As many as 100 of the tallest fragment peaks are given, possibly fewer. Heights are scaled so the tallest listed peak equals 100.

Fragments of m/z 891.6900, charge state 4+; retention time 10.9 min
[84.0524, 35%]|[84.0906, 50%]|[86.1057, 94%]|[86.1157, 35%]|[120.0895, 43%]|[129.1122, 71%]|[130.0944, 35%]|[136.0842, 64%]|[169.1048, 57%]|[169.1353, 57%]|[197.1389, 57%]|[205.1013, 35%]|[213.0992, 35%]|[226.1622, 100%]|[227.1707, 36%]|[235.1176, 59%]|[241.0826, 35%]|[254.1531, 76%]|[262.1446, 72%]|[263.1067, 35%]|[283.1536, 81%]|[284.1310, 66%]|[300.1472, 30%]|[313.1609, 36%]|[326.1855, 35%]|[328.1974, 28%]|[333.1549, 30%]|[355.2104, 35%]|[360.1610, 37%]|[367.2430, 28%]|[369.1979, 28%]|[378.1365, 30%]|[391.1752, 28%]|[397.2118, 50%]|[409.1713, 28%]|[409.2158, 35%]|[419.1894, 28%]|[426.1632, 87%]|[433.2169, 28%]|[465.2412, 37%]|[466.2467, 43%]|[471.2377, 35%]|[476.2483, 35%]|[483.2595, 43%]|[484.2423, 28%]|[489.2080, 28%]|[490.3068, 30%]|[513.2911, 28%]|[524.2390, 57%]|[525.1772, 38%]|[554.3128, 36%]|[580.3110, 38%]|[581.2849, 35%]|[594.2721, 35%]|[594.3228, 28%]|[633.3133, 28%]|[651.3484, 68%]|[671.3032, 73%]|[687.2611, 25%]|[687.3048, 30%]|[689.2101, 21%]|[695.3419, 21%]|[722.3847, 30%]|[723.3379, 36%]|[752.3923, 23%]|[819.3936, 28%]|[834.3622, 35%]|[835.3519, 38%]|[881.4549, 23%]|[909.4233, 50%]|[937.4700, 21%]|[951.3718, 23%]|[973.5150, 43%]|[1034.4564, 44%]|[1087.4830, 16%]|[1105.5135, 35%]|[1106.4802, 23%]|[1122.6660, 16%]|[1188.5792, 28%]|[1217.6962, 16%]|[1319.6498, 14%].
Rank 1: EEPKEEPAPVVEEKPAVESGTIIASIYFDFDK
ID confidence: 60%
Observed mass: 3562.731 Da
Annotated peaks: 262.1446 (y2), 409.2158 (y3), 524.2390 (y4), 671.3032 (y5), 834.3622 (y6), 1105.5135 (y9), 484.2423 (b4), 409.1713 (y6-NH3++), 241.0826 (b2-H2O), 1188.5792 (b11-NH3), 723.3379 (b13-H2O++)

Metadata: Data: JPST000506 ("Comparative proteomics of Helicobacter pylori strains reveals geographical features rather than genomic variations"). Cleaved with trypsin.